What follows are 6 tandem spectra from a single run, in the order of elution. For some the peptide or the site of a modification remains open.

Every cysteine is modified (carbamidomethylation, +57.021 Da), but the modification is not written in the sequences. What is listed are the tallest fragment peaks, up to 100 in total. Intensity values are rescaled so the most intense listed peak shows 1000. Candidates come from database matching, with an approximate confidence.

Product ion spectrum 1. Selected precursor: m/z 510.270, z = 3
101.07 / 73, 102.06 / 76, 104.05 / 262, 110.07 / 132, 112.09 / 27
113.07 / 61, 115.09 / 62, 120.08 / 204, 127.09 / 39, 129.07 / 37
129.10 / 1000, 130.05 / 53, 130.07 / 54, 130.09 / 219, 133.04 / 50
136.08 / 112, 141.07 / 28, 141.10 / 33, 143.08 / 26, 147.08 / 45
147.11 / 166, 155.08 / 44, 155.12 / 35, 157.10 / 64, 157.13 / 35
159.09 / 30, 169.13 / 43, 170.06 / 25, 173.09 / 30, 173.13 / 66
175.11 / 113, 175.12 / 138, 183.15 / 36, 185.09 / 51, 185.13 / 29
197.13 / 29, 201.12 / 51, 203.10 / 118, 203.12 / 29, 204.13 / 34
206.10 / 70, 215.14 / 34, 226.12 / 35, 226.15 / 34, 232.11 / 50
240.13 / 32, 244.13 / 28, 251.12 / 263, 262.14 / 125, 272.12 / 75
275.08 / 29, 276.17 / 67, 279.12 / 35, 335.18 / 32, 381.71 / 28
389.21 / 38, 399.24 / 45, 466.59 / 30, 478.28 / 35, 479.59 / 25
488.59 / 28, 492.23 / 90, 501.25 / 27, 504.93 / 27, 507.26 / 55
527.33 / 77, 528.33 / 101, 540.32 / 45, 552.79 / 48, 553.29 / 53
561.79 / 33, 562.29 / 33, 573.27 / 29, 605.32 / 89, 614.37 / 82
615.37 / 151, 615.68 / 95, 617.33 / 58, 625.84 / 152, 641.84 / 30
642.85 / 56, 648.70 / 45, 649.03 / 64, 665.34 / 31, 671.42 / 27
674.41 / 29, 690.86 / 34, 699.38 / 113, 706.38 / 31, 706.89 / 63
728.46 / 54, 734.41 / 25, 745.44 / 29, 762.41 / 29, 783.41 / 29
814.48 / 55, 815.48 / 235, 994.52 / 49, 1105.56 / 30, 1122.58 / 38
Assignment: MFKQFNKLTEDK - probable
PTMs: none
Calculated monoisotopic mass: 1527.7755 Da
Share of listed intensity explained: 46%
Order taken from the database: F5-K7, T9-E10
Ion assignments: imm. Q = 101.07, imm. E = 102.06, imm. M = 104.05, imm. F = 120.08, y_1-H2O = 129.10, y_1-NH3 = 130.09, y_1 = 147.11, y_2-H2O = 244.13, a_2 = 251.12, y_2 = 262.14, b_2 = 279.12, b_3-H2O = 389.21, y_11^3 = 466.59, y_4 = 492.23, y_9-H2O^2 = 552.79, y_9-NH3^2 = 553.29, y_9^2 = 561.79, y_9^2+i = 562.29, y_5 = 605.32, y_10-NH3^2 = 617.33, y_10^2 = 625.84, y_11-NH3^2 = 690.86, y_11^2 = 699.38, y_8 = 994.52, y_9-NH3 = 1105.56, y_9 = 1122.58

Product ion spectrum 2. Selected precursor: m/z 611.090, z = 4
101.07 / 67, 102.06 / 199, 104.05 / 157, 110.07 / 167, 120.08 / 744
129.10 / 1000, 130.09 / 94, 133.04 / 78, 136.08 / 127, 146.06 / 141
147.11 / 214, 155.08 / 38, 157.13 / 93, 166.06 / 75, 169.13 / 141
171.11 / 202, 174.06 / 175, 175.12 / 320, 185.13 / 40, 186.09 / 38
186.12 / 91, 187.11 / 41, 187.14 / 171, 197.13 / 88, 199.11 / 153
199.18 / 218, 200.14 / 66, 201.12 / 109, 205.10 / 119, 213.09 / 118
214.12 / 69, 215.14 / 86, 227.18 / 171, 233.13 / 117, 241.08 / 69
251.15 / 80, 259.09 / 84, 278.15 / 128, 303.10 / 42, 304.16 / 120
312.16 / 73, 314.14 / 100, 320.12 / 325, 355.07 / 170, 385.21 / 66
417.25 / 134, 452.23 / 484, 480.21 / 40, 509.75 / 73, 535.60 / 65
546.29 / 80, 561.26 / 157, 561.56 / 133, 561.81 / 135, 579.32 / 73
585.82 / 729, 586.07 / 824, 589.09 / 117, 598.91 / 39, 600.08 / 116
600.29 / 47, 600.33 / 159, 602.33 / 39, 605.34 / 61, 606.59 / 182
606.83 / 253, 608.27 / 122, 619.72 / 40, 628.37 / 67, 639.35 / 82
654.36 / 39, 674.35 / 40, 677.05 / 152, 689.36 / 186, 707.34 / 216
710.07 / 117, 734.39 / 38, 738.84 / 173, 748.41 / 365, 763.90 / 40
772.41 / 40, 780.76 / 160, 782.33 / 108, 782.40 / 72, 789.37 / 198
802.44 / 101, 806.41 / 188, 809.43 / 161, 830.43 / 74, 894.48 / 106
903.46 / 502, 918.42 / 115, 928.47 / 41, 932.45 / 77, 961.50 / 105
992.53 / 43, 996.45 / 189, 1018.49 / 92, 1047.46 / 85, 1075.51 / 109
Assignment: TPDVLKKCQQAEKILKEQER - probable
PTMs: only the fixed ones
Calculated monoisotopic mass: 2440.3108 Da
Share of listed intensity explained: 33%
Order taken from the database: C8-K13, E17-Q18
Ion assignments: imm. Q = 101.07, imm. E = 102.06, imm. C(cam) = 133.04, a_2 = 171.11, y_1 = 175.12, b_2 = 199.11, y_2 = 304.16, b_3 = 314.14, y_4 = 561.26, y_18^4 = 561.56, y_18^4+i = 561.81, y_19^4 = 585.82, y_19^4+i = 586.07, prec-H2O^4 = 606.59, prec-NH3^4 = 606.83, y_15^3 = 639.35, y_16^3 = 677.05, y_5 = 689.36, y_17^3 = 710.07, y_18^3 = 748.41, b_13^2 = 763.90, y_19^3 = 780.76, y_6 = 802.44, y_13^2 = 830.43, y_14^2 = 894.48

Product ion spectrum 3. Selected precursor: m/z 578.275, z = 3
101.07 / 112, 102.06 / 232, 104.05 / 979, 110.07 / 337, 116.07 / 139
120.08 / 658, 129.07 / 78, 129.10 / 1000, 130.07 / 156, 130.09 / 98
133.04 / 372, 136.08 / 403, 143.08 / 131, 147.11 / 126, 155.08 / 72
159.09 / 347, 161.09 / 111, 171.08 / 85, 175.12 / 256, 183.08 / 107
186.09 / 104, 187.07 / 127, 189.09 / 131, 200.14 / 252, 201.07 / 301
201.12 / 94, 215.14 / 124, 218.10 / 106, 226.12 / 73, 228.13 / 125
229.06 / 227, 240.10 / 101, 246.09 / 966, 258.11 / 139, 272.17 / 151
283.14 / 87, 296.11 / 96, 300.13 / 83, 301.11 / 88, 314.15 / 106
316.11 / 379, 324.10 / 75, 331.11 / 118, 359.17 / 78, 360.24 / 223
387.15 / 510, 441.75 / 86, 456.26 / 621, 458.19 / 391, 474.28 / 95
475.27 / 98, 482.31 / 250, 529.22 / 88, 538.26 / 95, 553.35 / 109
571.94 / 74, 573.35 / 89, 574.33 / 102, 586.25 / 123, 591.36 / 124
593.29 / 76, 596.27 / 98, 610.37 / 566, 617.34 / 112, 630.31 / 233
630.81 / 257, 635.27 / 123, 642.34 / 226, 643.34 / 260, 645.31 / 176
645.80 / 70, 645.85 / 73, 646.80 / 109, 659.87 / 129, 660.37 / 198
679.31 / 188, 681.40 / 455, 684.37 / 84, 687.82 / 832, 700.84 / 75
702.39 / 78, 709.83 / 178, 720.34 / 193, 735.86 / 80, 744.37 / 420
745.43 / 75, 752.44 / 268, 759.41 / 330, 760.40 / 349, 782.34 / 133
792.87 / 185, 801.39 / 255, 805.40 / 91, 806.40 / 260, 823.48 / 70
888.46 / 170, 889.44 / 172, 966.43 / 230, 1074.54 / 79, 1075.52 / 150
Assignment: MNIN[Deamidated]GQWEGEVNGRK - probable; alternatively MNINGQ[Deamidated]WEGEVNGRK - outside chance
Positional isomers that this scan does not fully resolve.
PTMs: deamidation on N4
Calculated monoisotopic mass: 1731.7999 Da
Share of listed intensity explained: 39%
Order taken from the database: G5-Q6, G13-R14
Ion assignments (first sequence): imm. Q = 101.07, imm. E = 102.06, imm. M = 104.05, y_1-H2O = 129.10, y_1-NH3 = 130.09, y_1 = 147.11, imm. W = 159.09, a_2 = 218.10, b_2-NH3 = 229.06, b_2 = 246.09, internal-N[Deamidated]GQ = 301.11, internal-EGE = 316.11, b_3 = 359.17, y_3 = 360.24, y_4 = 474.28, y_5 = 573.35, y_11^2 = 630.31, y_11^2+i = 630.81, y_12-NH3^2 = 679.31, y_12^2 = 687.82, y_6 = 702.39, y_13-NH3^2 = 735.86, y_13^2 = 744.37, y_7 = 759.41, y_14-NH3^2 = 792.87, y_14^2 = 801.39, y_8 = 888.46, y_9 = 1074.54
Looks chimeric with: NRGFCFLEYEDHKTAAQAR, charge 4, m/z 579.03; its peaks: y_1 = 175.12, y_6 = 617.34, b_5 = 635.27, y_7 = 745.43, b_6 = 782.34

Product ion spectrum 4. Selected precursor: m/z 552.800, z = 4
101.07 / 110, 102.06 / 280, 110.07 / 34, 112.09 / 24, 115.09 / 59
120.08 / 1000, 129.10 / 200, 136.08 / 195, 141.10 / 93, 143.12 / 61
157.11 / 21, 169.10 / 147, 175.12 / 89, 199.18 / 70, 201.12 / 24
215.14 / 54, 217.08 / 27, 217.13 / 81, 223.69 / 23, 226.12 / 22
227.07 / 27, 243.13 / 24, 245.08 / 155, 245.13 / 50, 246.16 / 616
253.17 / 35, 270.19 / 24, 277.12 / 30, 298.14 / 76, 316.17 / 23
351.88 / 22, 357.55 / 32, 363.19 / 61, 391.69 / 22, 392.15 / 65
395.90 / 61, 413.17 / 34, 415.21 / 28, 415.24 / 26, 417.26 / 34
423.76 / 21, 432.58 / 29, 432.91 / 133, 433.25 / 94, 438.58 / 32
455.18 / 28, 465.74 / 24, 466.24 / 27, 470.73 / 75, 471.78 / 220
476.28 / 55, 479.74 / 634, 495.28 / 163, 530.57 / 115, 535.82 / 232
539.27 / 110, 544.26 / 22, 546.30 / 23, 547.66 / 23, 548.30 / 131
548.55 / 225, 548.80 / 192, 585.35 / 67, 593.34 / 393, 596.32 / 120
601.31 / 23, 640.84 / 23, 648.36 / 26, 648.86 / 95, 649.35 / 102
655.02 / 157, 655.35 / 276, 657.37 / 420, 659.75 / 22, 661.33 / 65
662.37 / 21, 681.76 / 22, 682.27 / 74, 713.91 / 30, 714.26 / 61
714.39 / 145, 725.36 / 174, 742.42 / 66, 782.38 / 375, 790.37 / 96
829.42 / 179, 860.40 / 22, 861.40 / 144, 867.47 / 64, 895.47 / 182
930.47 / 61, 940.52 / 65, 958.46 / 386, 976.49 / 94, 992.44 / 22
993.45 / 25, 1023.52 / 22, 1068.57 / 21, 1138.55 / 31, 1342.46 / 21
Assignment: RLYYEGLQDKLAQIRDAR - probable
PTMs: none
Calculated monoisotopic mass: 2207.1811 Da
Share of listed intensity explained: 51%
Order taken from the database: R1-L2, A12-D16
Ion assignments: imm. Q = 101.07, imm. E = 102.06, imm. R-NH3 = 112.09, imm. Y = 136.08, y_1-H2O = 157.11, y_1 = 175.12, b_3^2 = 217.13, y_2 = 246.16, b_2-NH3 = 253.17, b_2 = 270.19, y_9^3 = 357.55, b_5^2 = 363.19, b_6^2 = 391.69, y_10^3 = 395.90, y_7^2 = 415.24, b_3 = 433.25, y_11^3 = 438.58, y_8^2 = 471.78, y_12^3 = 476.28, y_13^3 = 495.28, y_9^2 = 535.82, prec-H2O^4 = 548.30, prec-NH3^4 = 548.55, prec-NH3^4+i = 548.80, y_10^2 = 593.34, b_4 = 596.32, y_11-H2O^2 = 648.36, y_11-NH3^2 = 648.86, y_11-NH3^2+i = 649.35, b_16^3 = 655.02, b_16^3+i = 655.35, y_11^2 = 657.37, y_12^2 = 713.91, b_5 = 725.36, y_13^2 = 742.42, b_6 = 782.38, a_7 = 867.47, b_7 = 895.47, b_8 = 1023.52, b_9 = 1138.55

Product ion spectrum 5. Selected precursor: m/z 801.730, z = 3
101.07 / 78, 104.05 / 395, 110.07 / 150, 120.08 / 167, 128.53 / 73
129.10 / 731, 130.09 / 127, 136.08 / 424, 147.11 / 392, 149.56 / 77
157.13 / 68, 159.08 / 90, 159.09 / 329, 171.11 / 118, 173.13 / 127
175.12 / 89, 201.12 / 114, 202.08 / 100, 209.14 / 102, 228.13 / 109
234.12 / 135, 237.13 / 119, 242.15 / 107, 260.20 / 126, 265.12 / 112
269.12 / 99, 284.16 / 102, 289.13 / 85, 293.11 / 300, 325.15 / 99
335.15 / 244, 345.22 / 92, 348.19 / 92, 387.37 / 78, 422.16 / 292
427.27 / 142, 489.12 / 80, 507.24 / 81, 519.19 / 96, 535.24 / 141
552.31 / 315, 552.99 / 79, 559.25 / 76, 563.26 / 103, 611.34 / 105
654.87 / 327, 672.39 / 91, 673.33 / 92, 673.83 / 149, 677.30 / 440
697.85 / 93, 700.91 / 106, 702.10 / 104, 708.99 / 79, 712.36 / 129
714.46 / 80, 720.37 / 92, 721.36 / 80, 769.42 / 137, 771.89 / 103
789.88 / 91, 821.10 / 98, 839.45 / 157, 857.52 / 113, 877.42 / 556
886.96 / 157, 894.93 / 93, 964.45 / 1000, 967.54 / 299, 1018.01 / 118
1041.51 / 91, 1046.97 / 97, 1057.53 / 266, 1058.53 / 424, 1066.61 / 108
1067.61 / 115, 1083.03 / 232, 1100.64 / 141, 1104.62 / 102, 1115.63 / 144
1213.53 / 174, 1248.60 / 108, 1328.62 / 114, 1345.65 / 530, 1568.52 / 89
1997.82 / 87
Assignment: TGMNDLNAKLPGNISSLNVECR - secure
PTMs: only the fixed ones
Calculated monoisotopic mass: 2402.1682 Da
Share of listed intensity explained: 35%
Order taken from the database: T1-G2, N4-D5, L6-L10, G12-I14, S16-L17, V19-E20
Ion assignments: imm. M = 104.05, b_2 = 159.08, y_1 = 175.12, internal-PGN = 269.12, y_2 = 335.15, internal-LNAK = 427.27, b_5 = 519.19, y_4 = 563.26, y_12^2 = 673.33, y_12^2+i = 673.83, y_5 = 677.30, b_14^2 = 720.37, y_13-NH3^2 = 721.36, y_7 = 877.42, y_8 = 964.45, y_19^2 = 1057.53, b_10 = 1058.53, y_11 = 1248.60, y_12-NH3 = 1328.62, y_12 = 1345.65

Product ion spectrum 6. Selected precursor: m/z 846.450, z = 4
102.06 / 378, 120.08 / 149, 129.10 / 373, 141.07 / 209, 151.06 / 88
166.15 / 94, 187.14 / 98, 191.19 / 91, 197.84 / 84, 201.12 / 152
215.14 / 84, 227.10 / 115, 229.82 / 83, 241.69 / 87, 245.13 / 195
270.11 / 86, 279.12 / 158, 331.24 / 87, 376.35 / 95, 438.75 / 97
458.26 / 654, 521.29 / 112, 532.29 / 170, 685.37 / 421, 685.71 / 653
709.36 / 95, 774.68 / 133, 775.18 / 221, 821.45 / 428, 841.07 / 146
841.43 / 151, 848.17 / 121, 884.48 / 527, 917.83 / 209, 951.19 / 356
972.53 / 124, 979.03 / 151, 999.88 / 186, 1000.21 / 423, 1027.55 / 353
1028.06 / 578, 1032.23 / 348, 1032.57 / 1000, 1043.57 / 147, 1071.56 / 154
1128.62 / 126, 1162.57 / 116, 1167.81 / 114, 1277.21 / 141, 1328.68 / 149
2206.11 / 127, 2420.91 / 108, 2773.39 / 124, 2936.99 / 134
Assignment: GTEPFVTGVRGQVPPLVTTNFLVKDQGNASPR isolated at M+1 - outside chance; alternatively GTEPFVTGVRGQ[Deamidated]VPPLVTTNFLVKDQGNASPR - outside chance; alternatively GTEPFVTGVRGQVPPLVTTN[Deamidated]FLVKDQGNASPR - outside chance
Ion assignments (first sequence): imm. E = 102.06, imm. F = 120.08, b_2-H2O = 141.07, b_3-H2O = 270.11, y_19^3 = 685.37, y_19^3+i = 685.71, y_26^3 = 917.83, y_18^2 = 979.03, y_28^3 = 999.88, y_28^3+i = 1000.21, y_19^2 = 1027.55, y_19^2+i = 1028.06, y_29^3 = 1032.23, y_29^3+i = 1032.57, y_10 = 1071.56

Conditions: Sample from Homo sapiens. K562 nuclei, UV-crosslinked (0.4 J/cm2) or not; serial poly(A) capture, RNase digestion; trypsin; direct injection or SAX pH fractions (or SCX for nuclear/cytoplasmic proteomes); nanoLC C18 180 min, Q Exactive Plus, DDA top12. The sample: strain: K562; material: cytoplasmic fraction; extract: total protein; method: nanoLC-MS/MS Q Exactive Plus, data-dependent; fraction: unfractionated. Proteolytic enzyme: trypsin. Fragmentation was carried out by HCD.